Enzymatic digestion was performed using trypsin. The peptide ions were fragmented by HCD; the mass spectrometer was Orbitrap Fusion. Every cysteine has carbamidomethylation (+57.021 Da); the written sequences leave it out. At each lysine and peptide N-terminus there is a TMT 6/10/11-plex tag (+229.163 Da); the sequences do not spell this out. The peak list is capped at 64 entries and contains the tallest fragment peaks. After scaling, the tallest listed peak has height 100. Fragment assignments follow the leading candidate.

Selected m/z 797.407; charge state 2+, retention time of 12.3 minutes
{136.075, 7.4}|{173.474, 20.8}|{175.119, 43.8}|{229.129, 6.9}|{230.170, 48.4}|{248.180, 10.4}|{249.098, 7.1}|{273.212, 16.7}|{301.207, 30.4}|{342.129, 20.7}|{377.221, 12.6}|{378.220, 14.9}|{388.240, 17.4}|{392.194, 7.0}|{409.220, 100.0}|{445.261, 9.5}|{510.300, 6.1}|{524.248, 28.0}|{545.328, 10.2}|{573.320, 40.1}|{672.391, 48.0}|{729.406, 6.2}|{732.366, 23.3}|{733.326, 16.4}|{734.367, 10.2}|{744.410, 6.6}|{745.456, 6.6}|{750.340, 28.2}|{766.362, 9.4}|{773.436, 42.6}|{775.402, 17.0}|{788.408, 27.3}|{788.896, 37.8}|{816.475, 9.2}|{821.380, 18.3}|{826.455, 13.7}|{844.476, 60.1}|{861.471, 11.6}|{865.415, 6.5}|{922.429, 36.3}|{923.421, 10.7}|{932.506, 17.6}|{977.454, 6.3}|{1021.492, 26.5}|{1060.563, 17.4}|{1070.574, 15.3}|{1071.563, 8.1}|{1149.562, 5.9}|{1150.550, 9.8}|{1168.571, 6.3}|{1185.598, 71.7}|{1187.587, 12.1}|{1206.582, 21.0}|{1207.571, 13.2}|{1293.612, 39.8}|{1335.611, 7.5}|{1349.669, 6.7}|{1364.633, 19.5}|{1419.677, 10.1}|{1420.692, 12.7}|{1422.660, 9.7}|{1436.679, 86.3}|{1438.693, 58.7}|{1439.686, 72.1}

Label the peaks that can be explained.
175.119 y1 +R | 409.220 y3 +YA | 524.248 y4 +D | 750.340 y6 +PE | 821.380 y7 +A | 922.429 y8 +T | 1021.492 y9 +V | 1149.562 y10 +Q | 1206.582 y11 +G | 1293.612 y12 +S | 301.207 b1 +A | 388.240 b2 +S | 445.261 b3 +G | 573.320 b4 +Q | 672.391 b5 +V | 773.436 b6 +T | 844.476 b7 +A | 1070.574 b9 +PE | 1185.598 b10 +D | 229.129 y2-NH3 | 392.194 y3-NH3 | 826.455 b7-H2O | 1168.571 b10-NH3 | 273.212 a1 | 545.328 a4 | 816.475 a7 | 788.408 prec-H2O²⁺ | 788.896 prec-NH3²⁺ | 342.129 int. PED | 136.075 imm Y | 230.170 tag ion

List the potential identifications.
ASGQVTAPEDYAR
Estimated probability: 99%

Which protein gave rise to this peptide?
Uncharacterized protein (CHLRE_08g384150v5, A0A2K3DI87), residues 978 to 990.

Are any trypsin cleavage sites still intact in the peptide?
None.